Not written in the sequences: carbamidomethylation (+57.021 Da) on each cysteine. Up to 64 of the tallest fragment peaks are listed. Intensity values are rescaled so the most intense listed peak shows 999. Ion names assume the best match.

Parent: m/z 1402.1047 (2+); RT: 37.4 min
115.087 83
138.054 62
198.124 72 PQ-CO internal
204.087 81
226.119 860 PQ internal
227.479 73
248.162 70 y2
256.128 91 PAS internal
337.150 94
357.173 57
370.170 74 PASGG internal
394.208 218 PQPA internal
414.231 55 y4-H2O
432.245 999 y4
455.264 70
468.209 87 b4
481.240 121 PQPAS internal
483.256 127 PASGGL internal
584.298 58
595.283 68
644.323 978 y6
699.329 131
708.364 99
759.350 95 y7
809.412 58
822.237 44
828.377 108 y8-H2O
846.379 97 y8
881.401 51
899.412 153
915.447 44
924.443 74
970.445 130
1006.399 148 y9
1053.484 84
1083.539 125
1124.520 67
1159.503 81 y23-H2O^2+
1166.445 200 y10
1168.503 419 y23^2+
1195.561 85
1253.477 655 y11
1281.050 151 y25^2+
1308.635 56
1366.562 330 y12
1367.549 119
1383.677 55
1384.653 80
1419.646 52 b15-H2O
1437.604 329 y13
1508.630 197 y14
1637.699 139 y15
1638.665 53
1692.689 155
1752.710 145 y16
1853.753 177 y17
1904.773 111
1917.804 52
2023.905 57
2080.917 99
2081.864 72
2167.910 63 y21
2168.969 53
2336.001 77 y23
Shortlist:
- [Acetyl]-AEPQPASGGLTDEAALSCCSDPDPSTK	99%
Modified residues: acetylation on the N-terminus | Backbone bonds with an ion: 17 of 26 | Protein: Lactoylglutathione lyase (GLO1, A4FUZ1) | Protein positions: 2-28 | Species: Bos taurus | Order not shown by the fragments: A1-E2, P3-Q4, P5-A6, S7-L10, P22-D23, P24-S25, T26-K27

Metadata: The sample comes from Bos taurus. Recorded for this sample: strain: Holstein; material: rumen epithelium. The protein sample was treated with trypsin for digestion. Mass spectrometer Q Exactive HF, fragmentation HCD.